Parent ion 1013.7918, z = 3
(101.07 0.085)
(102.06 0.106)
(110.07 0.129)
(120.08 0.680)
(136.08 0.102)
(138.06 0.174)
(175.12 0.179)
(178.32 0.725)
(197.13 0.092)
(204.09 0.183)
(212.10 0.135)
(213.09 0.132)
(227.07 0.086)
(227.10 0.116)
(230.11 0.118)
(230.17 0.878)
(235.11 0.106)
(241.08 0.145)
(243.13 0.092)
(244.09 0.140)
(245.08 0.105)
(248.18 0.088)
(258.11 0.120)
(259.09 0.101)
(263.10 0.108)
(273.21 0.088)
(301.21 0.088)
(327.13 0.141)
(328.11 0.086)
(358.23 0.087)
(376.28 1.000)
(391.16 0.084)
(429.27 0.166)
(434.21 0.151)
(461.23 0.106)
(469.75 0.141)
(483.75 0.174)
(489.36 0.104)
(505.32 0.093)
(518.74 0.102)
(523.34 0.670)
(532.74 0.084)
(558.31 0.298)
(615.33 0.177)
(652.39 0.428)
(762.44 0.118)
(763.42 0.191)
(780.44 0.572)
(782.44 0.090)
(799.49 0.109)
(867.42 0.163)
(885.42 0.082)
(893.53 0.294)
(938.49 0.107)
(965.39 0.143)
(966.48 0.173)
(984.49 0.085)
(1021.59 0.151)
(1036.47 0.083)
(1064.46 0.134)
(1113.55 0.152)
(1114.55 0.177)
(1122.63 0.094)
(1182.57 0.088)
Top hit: (tmt)-AGAEGS(ph)S(ph)NVFSMFDQTQIQEFK(tmt)
Match confidence: 60%
Close rivals: (tmt)-AGAEGS(ph)SNVFS(ph)MFDQTQIQEFK(tmt) (30%); (tmt)-AGAEGSS(ph)NVFS(ph)MFDQTQIQEFK(tmt) (10%)
Same sequence; the site is what is uncertain.
Protein: Myosin regulatory light chain 11 (Myl11, P97457); Location: 10-31; Organism: Mus musculus
Annotation for the first candidate:
(101.07 0.085) = immonium Q
(102.06 0.106) = immonium E
(110.07 0.129) = ?
(120.08 0.680) = immonium F
(136.08 0.102) = ?
(138.06 0.174) = ?
(175.12 0.179) = ?
(178.32 0.725) = ?
(197.13 0.092) = ?
(204.09 0.183) = ?
(212.10 0.135) = QT-18 internal
(213.09 0.132) = ?
(227.07 0.086) = ?
(227.10 0.116) = ?
(230.11 0.118) = QT internal
(230.17 0.878) = cleaved tag
(235.11 0.106) = FS internal
(241.08 0.145) = ?
(243.13 0.092) = ?
(244.09 0.140) = DQ internal
(245.08 0.105) = ?
(248.18 0.088) = ?
(258.11 0.120) = QE internal
(259.09 0.101) = ?
(263.10 0.108) = FD internal
(273.21 0.088) = a1
(301.21 0.088) = b1
(327.13 0.141) = ?
(328.11 0.086) = ?
(358.23 0.087) = b2
(376.28 1.000) = y1
(391.16 0.084) = FDQ internal
(429.27 0.166) = b3
(434.21 0.151) = ?
(461.23 0.106) = ?
(469.75 0.141) = ?
(483.75 0.174) = ?
(489.36 0.104) = ?
(505.32 0.093) = ?
(518.74 0.102) = ?
(523.34 0.670) = y2
(532.74 0.084) = ?
(558.31 0.298) = b4
(615.33 0.177) = b5
(652.39 0.428) = y3
(762.44 0.118) = y4-18
(763.42 0.191) = y4-17
(780.44 0.572) = y4
(782.44 0.090) = ?
(799.49 0.109) = ?
(867.42 0.163) = ?
(885.42 0.082) = ?
(893.53 0.294) = y5
(938.49 0.107) = ?
(965.39 0.143) = b8-98
(966.48 0.173) = ?
(984.49 0.085) = ?
(1021.59 0.151) = y6
(1036.47 0.083) = ?
(1064.46 0.134) = b9-98
(1113.55 0.152) = ?
(1114.55 0.177) = ?
(1122.63 0.094) = y7
(1182.57 0.088) = ?

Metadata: The sample derives from Mus musculus. Sample conditions: strain: C57BL/6J; material: quadriceps muscle; extract: TiO2 phosphopeptide enrichment (acetyl-lysine flow-through); sex: male; mixed groups: young, aged, aged + Corylin, pooled reference. For digestion, trypsin was used. Spectra were acquired on Orbitrap Fusion Lumos.